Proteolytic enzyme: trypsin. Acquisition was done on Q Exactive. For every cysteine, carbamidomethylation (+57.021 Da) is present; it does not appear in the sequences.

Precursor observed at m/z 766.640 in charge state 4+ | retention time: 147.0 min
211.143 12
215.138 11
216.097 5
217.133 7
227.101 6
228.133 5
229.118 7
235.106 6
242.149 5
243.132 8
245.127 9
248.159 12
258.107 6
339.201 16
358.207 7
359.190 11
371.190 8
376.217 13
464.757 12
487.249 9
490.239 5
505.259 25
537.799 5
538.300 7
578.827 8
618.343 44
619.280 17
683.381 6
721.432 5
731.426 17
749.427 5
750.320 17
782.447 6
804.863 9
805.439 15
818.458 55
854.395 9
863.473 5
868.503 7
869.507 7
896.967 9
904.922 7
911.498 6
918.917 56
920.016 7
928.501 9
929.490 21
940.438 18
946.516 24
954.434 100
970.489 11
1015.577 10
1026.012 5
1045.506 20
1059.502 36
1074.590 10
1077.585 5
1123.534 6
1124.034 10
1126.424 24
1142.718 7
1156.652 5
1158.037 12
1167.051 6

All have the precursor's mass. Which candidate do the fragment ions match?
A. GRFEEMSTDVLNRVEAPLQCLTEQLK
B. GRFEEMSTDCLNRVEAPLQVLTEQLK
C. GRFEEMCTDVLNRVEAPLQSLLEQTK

GRFEEMCTDVLNRVEAPLQSLLEQTK, listed as C. Matched b and y ions stand at 6 for A, 7 for B and 23 for C.

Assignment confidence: 0.99
Identified fragments: b_16 2+ = 954.434, b_15 2+ = 918.917, y_7 = 818.458, y_5 = 618.343, b_18 2+ = 1059.502, y_4 = 505.259, b_9 = 1126.424, y_8 = 946.516, y_8-NH3 = 929.490, y_6 = 731.426, b_6 = 750.320, b_5 = 619.280, PLQ internal = 339.201, y_3 = 376.217, PL internal = 211.143, y_8-H2O 2+ = 464.757, b_20-H2O 2+ = 1158.037, y_2 = 248.159, LE-CO internal = 215.138, y_3-NH3 = 359.190, b_19 2+ isotope = 1124.034, b_14 2+ = 854.395, b_13 2+ = 804.863, y_4-H2O = 487.249, y_8-H2O = 928.501, LEQ internal = 371.190, LE internal = 243.132, y_10 2+ = 578.827, VE internal = 229.118, y_16 2+ = 920.016, y_3-H2O = 358.207, EQ internal = 258.107, b_19 2+ = 1123.534, b_20 2+ = 1167.051, y_16-NH3 2+ = 911.498, y_10 = 1156.652, y_15 2+ = 863.473, LQ internal = 242.149, b_4 = 490.239, y_19 2+ = 1077.585, LN internal = 228.133, QS internal = 216.097